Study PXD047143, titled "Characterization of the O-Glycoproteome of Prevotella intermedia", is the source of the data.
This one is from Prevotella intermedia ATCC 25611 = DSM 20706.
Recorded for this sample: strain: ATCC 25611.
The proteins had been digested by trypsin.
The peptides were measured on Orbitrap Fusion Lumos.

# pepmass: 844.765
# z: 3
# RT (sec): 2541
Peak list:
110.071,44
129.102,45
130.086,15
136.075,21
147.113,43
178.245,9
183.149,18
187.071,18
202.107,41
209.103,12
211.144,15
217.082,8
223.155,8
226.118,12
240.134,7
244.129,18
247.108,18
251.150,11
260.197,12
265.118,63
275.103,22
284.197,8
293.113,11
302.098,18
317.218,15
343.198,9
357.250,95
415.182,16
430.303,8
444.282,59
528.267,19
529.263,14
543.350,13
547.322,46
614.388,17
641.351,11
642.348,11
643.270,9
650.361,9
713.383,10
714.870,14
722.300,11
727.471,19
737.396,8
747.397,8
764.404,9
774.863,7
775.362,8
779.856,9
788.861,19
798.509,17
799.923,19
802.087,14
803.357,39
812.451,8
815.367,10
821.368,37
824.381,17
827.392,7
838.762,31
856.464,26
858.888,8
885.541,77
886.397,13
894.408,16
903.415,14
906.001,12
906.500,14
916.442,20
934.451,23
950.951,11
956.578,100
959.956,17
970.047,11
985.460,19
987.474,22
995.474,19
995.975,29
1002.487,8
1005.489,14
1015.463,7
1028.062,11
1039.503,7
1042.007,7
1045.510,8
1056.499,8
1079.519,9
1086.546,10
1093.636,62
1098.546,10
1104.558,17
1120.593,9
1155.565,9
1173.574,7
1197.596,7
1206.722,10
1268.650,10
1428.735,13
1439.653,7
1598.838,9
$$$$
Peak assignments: 956.578 (y(10)), 357.250 (y(3)), 885.541 (y(9)), 265.118 (a(2)), 1093.636 (y(11)), 444.282 (y(4)), 547.322 (y(11)^2+), 129.102 (y(1)-H2O), 110.071 (immonium H), 147.113 (y(1)), 803.357 (b(7)-H2O), 821.368 (b(7)), 838.762 (precursor-H2O^3+), 995.975 (b(18)^2+ isotope), 856.464 (y(16)^2+), 934.451 (b(8)), 987.474 (b(9)-H2O), 275.103 (b(2)-H2O), 136.075 (immonium Y), 916.442 (b(8)-H2O), 788.861 (b(13)^2+), 799.923 (y(15)^2+), 727.471 (y(7)), 995.474 (b(18)^2+), 187.071 (GE internal), 302.098 (GED internal), 244.129 (DK internal), 183.149 (PL-CO internal), 959.956 (b(17)^2+), 1104.558 (b(10)), 824.381 (b(14)^2+), 798.509 (y(8)), 614.388 (y(6)), 894.408 (b(16)-H2O^2+), 211.144 (PL internal), 130.086 (y(1)-NH3), 903.415 (b(16)^2+), 906.500 (y(17)^2+ isotope), 714.870 (y(13)^2+), 1005.489 (b(9)), 1428.735 (y(13)), 543.350 (y(5)), 260.197 (y(2)), 906.001 (y(17)^2+), 209.103 (HA internal), 293.113 (b(2)), 950.951 (b(17)-H2O^2+), 251.150 (IH internal), 722.300 (b(6)), 970.047 (y(18)^2+), 1086.546 (b(10)-H2O), 815.367 (b(14)-H2O^2+), 1206.722 (y(12)), 1079.519 (b(20)-H2O^2+), 779.856 (b(13)-H2O^2+), 1598.838 (y(15)), 343.198 (DKV internal), 1120.593 (y(21)^2+), 764.404 (y(14)^2+), 223.155 (IH-CO internal), 747.397 (y(21)^3+), 284.197 (VIA internal), 858.888 (b(15)-H2O^2+), 1439.653 (b(12))
Peptide matches:
1. EYGEDKVIAVC[+119.0041]IHASALAVSPLK | 0.90
Modifications: cysteinylation on C11
Elemental formula: C111H182N28O35S2
Calculated mass: 2531.2764 Da
Explained intensity: 79%
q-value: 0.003
Precursor neutral mass: 2531.273 Da